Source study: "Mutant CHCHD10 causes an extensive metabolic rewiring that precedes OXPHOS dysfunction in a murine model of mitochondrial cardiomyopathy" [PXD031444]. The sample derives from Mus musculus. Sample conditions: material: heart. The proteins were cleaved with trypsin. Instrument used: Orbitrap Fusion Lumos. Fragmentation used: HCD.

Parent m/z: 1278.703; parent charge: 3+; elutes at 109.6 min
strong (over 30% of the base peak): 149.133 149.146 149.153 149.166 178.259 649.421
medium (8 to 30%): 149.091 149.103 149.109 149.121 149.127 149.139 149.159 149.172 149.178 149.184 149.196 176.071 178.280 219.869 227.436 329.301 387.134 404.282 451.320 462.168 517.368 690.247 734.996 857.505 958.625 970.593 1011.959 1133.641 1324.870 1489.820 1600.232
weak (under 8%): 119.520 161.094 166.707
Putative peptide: [+304.2071]-VLPENIYGIGEPC[+57.0215]ETSDAVLVSEVPLVPTK[+304.2071] [0.90]
Calculated monoisotopic mass: 3833.0669 Da
Matched intensity: 27%
Cleavages seen: 9 of 29
Protein: Titin (Ttn, A2ASS6)
Taxon: Mus musculus
Stretches of unproven order: P3-N5, G8-E11, P12-V24, P25-V27, P28-T29
Labelled peaks:
internal EPC[+57.0215]: 387.134
b1: 404.282
y1: 451.320
b2: 517.368
y3: 649.421
b5: 857.505
y6: 958.625
b6: 970.593
b7: 1133.641
b11: 1489.820